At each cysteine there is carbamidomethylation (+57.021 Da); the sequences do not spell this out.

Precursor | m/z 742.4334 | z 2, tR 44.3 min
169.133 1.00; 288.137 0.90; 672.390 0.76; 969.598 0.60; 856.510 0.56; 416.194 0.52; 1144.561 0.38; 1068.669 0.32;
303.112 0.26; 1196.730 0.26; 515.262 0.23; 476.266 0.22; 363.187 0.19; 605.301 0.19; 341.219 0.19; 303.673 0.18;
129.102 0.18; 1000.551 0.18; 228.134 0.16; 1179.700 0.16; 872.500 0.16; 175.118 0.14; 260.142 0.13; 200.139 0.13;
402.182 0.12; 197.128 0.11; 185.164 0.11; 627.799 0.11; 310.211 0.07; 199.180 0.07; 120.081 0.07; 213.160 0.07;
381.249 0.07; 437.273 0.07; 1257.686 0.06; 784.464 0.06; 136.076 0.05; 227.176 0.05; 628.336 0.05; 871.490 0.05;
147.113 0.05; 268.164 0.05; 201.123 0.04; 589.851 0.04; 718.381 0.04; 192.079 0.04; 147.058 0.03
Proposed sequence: [+43.0058]-LMQVLLAPVISEK
Match confidence: 75%
Could also be: -
Interpreted peaks:
129.10 → a1
147.11 → y1
169.13 → internal PV-CO
185.16 → internal VL-CO
197.13 → internal PV
199.18 → internal LL-CO
200.14 → internal QV-CO
201.12 → internal IS
213.16 → internal VL
227.18 → internal LL
228.13 → internal QV
260.14 → a2
268.16 → internal APV
288.14 → b2
310.21 → internal PVI
341.22 → internal QVL
363.19 → y3
381.25 → internal LAPV
416.19 → b3
476.27 → y4
515.26 → b4
589.85 → y11-H2O(2+)
628.34 → b5
672.39 → y6
856.51 → y8
969.60 → y9
1068.67 → y10
1179.70 → y11-NH3
1196.73 → y11

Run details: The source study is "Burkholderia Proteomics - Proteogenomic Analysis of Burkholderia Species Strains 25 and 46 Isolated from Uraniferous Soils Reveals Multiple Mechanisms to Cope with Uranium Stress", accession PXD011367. The sample is from Burkholderia sp. H5.7(2011). Recorded for this sample: strain: SRS-46; genome: SAMN08567954; material: cells; treatment: uranyl nitrate; dose: 1000 µM uranium; time: 1 day; medium: 4 M medium with 0.04% yeast extract. Peptides were generated by digestion with trypsin. Mass spectrometer: Q Exactive.